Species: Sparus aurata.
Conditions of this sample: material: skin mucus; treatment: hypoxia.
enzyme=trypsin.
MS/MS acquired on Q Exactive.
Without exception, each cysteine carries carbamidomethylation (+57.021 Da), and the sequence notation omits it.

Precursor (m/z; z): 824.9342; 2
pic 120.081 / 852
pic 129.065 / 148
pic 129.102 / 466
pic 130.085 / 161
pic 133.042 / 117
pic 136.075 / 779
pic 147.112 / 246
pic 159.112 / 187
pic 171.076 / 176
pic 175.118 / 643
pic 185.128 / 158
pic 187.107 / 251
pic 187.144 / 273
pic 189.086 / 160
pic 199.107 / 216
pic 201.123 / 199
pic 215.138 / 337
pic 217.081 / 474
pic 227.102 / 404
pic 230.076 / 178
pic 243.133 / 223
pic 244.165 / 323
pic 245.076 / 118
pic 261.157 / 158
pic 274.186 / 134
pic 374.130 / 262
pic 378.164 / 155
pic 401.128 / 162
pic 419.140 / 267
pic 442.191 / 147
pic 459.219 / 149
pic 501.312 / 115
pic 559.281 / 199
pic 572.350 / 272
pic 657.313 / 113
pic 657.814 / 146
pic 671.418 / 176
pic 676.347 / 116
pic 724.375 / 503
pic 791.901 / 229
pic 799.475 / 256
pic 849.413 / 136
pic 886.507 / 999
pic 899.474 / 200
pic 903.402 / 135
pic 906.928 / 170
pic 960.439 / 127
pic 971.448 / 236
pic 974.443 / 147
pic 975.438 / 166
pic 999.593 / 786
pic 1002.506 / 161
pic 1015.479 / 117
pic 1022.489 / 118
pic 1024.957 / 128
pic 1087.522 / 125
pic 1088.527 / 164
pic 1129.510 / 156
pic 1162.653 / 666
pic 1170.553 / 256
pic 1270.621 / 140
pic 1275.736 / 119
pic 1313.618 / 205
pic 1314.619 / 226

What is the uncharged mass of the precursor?
In daltons, 1647.854, from (m/z − 1.00728) × 2.

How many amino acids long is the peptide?
Residues: 15.

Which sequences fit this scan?
GSNDLYLSQVAQVVR
Match probability: 99%

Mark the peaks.
Y immonium	136.075
y1	175.118
y2	274.186
b4	374.130
y4	501.312
y5	572.350
y6	671.418
y7	799.475
y8	886.507
b9-H2O	960.439
y9	999.593
y10	1162.653
y11	1275.736